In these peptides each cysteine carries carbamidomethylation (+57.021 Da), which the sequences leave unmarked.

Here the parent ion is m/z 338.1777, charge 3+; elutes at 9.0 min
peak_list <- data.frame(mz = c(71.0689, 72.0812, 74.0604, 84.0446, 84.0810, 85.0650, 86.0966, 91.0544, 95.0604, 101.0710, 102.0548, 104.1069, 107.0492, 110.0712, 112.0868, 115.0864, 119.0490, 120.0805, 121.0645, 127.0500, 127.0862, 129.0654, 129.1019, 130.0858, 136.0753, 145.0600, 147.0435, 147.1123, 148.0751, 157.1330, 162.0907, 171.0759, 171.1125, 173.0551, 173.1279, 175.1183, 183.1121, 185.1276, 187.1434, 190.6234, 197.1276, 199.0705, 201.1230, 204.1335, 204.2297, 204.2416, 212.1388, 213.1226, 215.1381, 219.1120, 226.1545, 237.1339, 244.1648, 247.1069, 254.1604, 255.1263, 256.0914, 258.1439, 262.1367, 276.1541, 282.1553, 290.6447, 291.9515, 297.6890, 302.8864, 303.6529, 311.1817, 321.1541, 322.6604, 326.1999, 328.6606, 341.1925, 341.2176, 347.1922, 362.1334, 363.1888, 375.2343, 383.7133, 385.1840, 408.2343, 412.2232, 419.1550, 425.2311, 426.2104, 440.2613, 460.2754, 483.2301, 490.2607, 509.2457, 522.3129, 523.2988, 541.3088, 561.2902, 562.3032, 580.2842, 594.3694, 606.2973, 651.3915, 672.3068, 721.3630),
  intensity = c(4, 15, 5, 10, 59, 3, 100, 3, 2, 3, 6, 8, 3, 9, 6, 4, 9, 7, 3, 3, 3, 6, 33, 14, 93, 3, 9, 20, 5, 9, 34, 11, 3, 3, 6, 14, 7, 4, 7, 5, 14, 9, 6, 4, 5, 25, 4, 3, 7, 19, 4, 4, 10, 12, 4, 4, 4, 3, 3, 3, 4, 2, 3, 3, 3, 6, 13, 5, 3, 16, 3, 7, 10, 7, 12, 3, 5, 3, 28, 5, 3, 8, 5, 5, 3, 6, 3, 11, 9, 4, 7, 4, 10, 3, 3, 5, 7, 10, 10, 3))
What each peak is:
136.0753	Imm-Y
84.0810	Imm-K-NH3
162.0907	a1
129.1019	y1-H2O
385.1840	b7++
147.1123	y1
219.1120	a2
326.1999	y6++
130.0858	y1-NH3
311.1817	int GPR
362.1334	b3
247.1069	b2
244.1648	y2
341.2176	y3
672.3068	b6
651.3915	y6
419.1550	b4
112.0868	Imm-R-NH3
594.3694	y5
408.2343	int GPRP
74.0604	y1++
426.2104	int DGPR
226.1545	y2-H2O
171.1125	y3++
297.6890	y5++
412.2232	y8++
383.7133	y7++
Sequences that fit:
1. [Delta:H(2)C(2)]-YGDGPRPPK 85%
2. another sequence or form 15%
Modified residues: an acetaldehyde adduct on the N-terminus | Theoretical neutral mass: 1011.5138 Da | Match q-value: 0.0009 | From protein: ATP-dependent RNA helicase A (Dhx9, O70133) | Residues: 1156-1164 | Species: Mus musculus | Observed mass: 1011.511 Da | Order not shown by the fragments: P5-R6

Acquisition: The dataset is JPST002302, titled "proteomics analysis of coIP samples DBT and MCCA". Organism of origin: Mus musculus. Experimental condition: treatment: anti-MCCA antibody pull-down. Proteolysis: trypsin. The mass spectrometer used was Q Exactive, with HCD as the fragmentation method.